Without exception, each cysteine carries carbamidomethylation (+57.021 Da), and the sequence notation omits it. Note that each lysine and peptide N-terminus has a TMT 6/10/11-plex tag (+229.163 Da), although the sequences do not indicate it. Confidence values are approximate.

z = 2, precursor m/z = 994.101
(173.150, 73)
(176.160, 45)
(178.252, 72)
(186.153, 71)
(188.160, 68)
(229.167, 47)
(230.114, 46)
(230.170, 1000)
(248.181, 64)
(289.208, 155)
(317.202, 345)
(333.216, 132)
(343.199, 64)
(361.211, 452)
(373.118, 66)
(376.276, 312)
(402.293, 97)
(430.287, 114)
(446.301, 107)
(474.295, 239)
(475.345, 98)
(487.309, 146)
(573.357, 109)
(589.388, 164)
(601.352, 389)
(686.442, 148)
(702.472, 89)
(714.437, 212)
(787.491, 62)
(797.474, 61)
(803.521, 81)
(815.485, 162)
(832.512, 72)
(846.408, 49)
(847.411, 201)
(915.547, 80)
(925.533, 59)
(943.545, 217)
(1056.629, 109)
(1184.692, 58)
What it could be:
- SIGNLTQLQTLNVK [99%]
Elemental formula: C82[13C]8H157N21[15N]2O26
Monoisotopic mass: 1986.1879 Da
Share of listed intensity explained: 71%
Bond coverage: 13 of 13
Protein match: E3 ubiquitin-protein ligase LRSAM1 (LRSAM1, Q6UWE0)
Protein's organism: Homo sapiens
Interpreted peaks: int. TQ (230.114), tag ion (230.170), a1 (289.208), b1 (317.202), int. LTQ (343.199), y1 (376.276), a2 (402.293), b2 (430.287), y2 (475.345), b3 (487.309), a4 (573.357), y3 (589.388), b4 (601.352), a5 (686.442), y4 (702.472), b5 (714.437), a6 (787.491), b6-H2O (797.474), y5 (803.521), b6 (815.485), a7 (915.547), b7-H2O (925.533), b7 (943.545), b8 (1056.629), b9 (1184.692)

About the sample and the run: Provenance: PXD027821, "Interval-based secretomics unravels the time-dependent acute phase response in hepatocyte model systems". Organism of origin: Homo sapiens. Recorded for this sample: material: secretome (cell culture supernatant). The protease here was trypsin. MS/MS acquired on Q Exactive.